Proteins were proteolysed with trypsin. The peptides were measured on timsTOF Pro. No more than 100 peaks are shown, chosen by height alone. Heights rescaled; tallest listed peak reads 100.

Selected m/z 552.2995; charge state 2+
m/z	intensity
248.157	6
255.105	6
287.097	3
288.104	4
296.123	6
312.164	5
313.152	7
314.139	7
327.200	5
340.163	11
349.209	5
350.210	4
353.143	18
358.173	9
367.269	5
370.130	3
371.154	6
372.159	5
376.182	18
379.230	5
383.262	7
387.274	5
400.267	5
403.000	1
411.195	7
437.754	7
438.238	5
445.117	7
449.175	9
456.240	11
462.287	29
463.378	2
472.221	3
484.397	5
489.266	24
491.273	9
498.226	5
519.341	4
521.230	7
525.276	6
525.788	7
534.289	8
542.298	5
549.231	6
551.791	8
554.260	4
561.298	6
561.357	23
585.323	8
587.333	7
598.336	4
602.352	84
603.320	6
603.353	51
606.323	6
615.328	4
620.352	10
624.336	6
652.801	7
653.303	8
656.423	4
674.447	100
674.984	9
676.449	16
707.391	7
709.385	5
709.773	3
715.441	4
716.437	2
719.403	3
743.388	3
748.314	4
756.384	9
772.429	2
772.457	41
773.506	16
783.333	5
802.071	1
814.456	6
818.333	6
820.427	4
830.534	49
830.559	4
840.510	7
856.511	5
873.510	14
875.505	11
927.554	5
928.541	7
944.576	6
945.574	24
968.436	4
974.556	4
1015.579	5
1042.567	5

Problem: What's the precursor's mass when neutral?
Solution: Computed: 1102.584 Da. Method: (m/z − 1.00728) × 2.

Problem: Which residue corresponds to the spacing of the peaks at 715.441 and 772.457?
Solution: The residue mass of glycine (G) is 57.021, which matches the gap of 57.016.

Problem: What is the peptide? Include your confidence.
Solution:
  ETTGILLNDK, 99%

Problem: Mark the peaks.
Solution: 602.35 [y5]; 603.35 [y5 isotope]; 772.46 [y7]; 489.27 [y4]; 376.18 [y3]; 873.51 [y8]; 358.17 [y3-H2O]; 585.32 [y5-NH3]; 314.14 [b3-H2O]; 371.15 [b4-H2O]; 349.21 [y6-H2O^2+]; 974.56 [y9]; 615.33 [b6]; 715.44 [y6]

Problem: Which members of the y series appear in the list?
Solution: y3, y4, y5, y6, y7, y8 and y9.

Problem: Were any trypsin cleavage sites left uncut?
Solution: Count: 0.

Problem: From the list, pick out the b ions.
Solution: b6.

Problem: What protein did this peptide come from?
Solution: Kelch motif-containing protein (SAMN05444388_11333, A0A1M5U778), residues 317 to 326.